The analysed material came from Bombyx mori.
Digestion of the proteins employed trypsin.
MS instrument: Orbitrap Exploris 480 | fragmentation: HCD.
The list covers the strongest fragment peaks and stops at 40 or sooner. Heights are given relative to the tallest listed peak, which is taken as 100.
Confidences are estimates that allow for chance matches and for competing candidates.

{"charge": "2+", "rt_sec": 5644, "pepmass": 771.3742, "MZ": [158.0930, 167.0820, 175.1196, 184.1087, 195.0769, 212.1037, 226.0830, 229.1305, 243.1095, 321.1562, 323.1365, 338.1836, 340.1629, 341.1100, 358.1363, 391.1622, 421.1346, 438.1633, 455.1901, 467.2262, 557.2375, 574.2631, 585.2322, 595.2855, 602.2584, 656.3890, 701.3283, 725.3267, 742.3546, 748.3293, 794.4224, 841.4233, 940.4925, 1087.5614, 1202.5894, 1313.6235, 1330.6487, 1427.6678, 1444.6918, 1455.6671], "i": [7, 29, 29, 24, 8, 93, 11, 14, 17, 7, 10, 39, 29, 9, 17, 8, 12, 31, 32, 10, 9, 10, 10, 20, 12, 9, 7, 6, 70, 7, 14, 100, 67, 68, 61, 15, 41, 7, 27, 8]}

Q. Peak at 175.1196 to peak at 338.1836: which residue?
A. The interval measures 163.0640 and matches tyrosine (Y), residue mass 163.0633.

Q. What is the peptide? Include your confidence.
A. PNQDFVVFQEYR
Certainty: secure, 99%
Alternatives: -

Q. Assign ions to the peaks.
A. {"175.1196": "y1", "338.1836": "y2", "467.2262": "y3", "595.2855": "y4", "742.3546": "y5", "841.4233": "y6", "940.4925": "y7", "1087.5614": "y8", "1202.5894": "y9", "1330.6487": "y10", "1444.6918": "y11", "212.1037": "b2", "340.1629": "b3", "455.1901": "b4", "602.2584": "b5", "701.3283": "b6", "158.0930": "y1-NH3", "321.1562": "y2-NH3", "725.3267": "y5-NH3", "1313.6235": "y10-NH3", "1427.6678": "y11-NH3", "195.0769": "b2-NH3", "323.1365": "b3-NH3", "438.1633": "b4-NH3", "585.2322": "b5-NH3", "184.1087": "a2", "574.2631": "a5", "243.1095": "internal NQ", "358.1363": "internal NQD", "391.1622": "internal QDF"}

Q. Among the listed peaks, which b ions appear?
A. b2, b3, b4, b5 and b6.